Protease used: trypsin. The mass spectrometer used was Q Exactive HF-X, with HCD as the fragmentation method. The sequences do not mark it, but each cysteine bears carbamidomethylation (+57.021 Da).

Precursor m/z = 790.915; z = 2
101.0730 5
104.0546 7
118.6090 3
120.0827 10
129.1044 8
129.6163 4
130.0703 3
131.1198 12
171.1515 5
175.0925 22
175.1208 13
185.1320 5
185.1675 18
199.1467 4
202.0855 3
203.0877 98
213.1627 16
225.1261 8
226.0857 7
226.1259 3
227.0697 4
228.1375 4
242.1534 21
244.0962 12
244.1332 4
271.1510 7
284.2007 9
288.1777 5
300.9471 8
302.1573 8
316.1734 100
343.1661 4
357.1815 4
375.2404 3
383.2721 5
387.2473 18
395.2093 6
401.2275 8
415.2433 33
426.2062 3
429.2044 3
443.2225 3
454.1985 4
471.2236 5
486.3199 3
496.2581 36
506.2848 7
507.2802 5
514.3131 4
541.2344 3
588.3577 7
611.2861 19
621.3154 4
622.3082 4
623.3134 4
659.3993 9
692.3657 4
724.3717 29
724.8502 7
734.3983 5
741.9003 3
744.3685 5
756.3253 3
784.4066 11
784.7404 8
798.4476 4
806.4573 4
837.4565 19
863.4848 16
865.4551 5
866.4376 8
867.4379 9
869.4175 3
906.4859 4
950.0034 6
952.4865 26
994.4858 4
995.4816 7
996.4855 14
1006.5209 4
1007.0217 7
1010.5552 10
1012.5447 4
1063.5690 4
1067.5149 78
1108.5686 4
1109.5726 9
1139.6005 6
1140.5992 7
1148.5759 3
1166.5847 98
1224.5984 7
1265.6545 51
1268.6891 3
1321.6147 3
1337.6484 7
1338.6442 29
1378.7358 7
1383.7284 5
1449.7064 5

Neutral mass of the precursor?
(m/z − 1.00728) × 2 = 1579.815 Da.

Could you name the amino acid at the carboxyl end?
Residue: arginine (R).

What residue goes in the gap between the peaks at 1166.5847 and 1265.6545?
The residue matching the gap of 99.0698 is valine (V), residue mass 99.0684.

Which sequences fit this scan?
MAIVVDDIIDTGYR - very high, 99%

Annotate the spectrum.
104.0546	immonium M
171.1515	internal VV-CO
175.0925	a2
175.1208	y1
185.1320	internal AI
185.1675	internal IV-CO
199.1467	internal VV
203.0877	b2
213.1627	internal IV
284.2007	internal AIV
288.1777	a3
316.1734	b3
383.2721	internal AIVV
387.2473	a4
395.2093	y3
415.2433	b4
429.2044	internal VVDD
443.2225	internal VDDI
486.3199	a5
496.2581	y4
514.3131	b5
611.2861	y5
724.3717	y6
744.3685	b7
837.4565	y7
952.4865	y8
1067.5149	y9
1148.5759	y10-H2O
1166.5847	y10
1265.6545	y11
1378.7358	y12
Probably mixed in: IQNDLEMLDMSLR, charge 2, m/z 789.40; its peaks: b2 242.1534, y3 375.2404, b4 471.2236, y4 506.2848, y5 621.3154, y6 734.3983, y8 994.4858